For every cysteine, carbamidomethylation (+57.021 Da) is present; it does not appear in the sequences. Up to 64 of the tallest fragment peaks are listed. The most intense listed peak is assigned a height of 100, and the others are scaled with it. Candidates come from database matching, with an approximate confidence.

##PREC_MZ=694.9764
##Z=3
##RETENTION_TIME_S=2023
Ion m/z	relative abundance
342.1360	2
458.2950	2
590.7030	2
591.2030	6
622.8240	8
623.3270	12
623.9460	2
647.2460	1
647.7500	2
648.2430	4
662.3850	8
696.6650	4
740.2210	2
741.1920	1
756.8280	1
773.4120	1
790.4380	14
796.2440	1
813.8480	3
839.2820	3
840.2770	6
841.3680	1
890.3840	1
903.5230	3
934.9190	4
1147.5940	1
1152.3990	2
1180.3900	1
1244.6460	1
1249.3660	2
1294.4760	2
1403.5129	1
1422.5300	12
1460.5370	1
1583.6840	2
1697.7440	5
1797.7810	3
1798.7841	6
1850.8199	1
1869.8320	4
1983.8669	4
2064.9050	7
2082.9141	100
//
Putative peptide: VDATANDVPDEIQGFPTIK plus an iron(III) ion in place of three protons (+52.911 Da), site not determined
Estimated confidence: 90%
Also possible: -
Protein match: Protein disulfide-isomerase (PDIGIT_LOCUS11602, A0A9W4UND8); Residues: 413-431; Species: Periconia digitata; Precursor neutral mass: 2081.907 Da
Peaks accounted for:
| m/z | ion |
|---|---|
| 458.30 | y4 |
| 622.82 | y11²⁺ |
| 662.39 | y6 |
| 773.41 | y7-NH3 |
| 790.44 | y7 |
| 839.28 | b8 |
| 890.38 | y16-H2O²⁺ |
| 903.52 | y8 |
| 934.92 | y17²⁺ |
| 1147.59 | y10 |
| 1152.40 | a11 |
| 1180.39 | b11 |
| 1244.65 | y11 |
| 1403.51 | b13-H2O |
| 1460.54 | b14-H2O |
| 1797.78 | y16 |
| 1798.78 | y16+i |
| 1850.82 | y17-H2O |
| 1983.87 | y18 |
| 2082.91 | prec |

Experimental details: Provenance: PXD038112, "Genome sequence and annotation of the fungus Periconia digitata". Derived from Periconia digitata. Sample conditions: strain: Y3 (CNCM I-4278); material: mycelium. The digest was prepared with trypsin. Which instrument? timsTOF Pro.